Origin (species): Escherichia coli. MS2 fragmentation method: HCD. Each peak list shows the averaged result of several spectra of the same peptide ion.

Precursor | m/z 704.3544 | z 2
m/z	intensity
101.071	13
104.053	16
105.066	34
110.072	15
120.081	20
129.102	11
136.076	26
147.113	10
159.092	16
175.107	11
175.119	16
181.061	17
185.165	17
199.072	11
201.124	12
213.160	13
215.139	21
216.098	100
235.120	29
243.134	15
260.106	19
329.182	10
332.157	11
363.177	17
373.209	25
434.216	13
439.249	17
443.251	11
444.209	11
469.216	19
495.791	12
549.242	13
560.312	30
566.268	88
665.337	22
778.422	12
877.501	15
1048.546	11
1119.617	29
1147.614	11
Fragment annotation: 101.071 Q immonium | 110.072 H immonium | 159.092 W immonium | 199.072 b2-NH3 | 216.098 b2 | 329.182 b3 | 332.157 y3 | 363.177 int PHQ | 434.216 int PHQA | 444.209 b4 | 469.216 y4 | 549.242 y5-NH3 | 566.268 y5 | 665.337 y6 | 778.422 y7
Call: SQLDWLVPHQAN (prob. 99%)
Modifications: none; Formula: C63H94N18O19; Monoisotopic mass: 1406.6943 Da; Intensity explained: 45%; Backbone bonds with an ion: 8 of 11; Species: Escherichia coli